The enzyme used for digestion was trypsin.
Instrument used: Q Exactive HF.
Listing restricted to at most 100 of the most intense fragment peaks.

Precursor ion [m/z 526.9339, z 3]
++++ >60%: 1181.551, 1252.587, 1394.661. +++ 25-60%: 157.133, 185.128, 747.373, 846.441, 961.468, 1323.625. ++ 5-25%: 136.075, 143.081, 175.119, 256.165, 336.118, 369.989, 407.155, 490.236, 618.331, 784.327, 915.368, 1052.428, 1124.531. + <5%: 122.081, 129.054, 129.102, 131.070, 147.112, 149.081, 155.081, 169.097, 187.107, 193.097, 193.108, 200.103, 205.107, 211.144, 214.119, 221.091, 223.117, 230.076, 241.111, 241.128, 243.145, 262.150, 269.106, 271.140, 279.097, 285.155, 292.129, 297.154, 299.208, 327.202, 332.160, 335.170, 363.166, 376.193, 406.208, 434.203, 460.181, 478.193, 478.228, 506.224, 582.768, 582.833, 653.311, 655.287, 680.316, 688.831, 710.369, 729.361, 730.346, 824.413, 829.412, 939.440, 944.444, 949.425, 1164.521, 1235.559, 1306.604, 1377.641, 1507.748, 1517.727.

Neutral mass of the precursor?
First m/z − 1.00728, then × 3: 1577.780 Da.

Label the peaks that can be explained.
1394.66 -> y13, 1252.59 -> y11, 1181.55 -> y10, 1323.63 -> y12, 157.13 -> a2, 961.47 -> b10, 185.13 -> b2, 747.37 -> y6, 846.44 -> y7, 1124.53 -> y9, 256.17 -> b3, 490.24 -> y4, 136.08 -> immonium Y, 143.08 -> internal-AA, 336.12 -> internal-GYD, 407.16 -> internal-AGYD, 175.12 -> y1, 193.10 -> internal-GY-CO, 214.12 -> internal-AAA, 1377.64 -> y13-NH3, 376.19 -> y3, 327.20 -> b4, 688.83 -> y13-H2O^2, 221.09 -> internal-GY, 1306.60 -> y12-NH3, 1507.75 -> y14, 271.14 -> internal-AAAG, 279.10 -> internal-YD, 262.15 -> y2, 944.44 -> y8-NH3, 200.10 -> internal-AAG, 363.17 -> internal-AAGY, 730.35 -> y6-NH3, 299.21 -> a4, 582.77 -> y10-NH3^2, 292.13 -> internal-AGY, 1235.56 -> y11-NH3, 653.31 -> y12-H2O^2, 243.15 -> internal-KN, 829.41 -> y7-NH3, 1164.52 -> y10-NH3, 729.36 -> y6-H2O

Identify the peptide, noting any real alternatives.
ALAAAGYDVEKNNSR (prob. 0.99)

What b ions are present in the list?
b2, b3, b4 and b10.

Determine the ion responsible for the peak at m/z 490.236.
The ion observed at m/z 490.236 is y4. It represents the last 4 residues (NNSR), charge 1+.

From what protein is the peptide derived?
Histone H1.4 (H1-4, P10412), residues 65 to 79 (not unique: other genes encoding it, 4).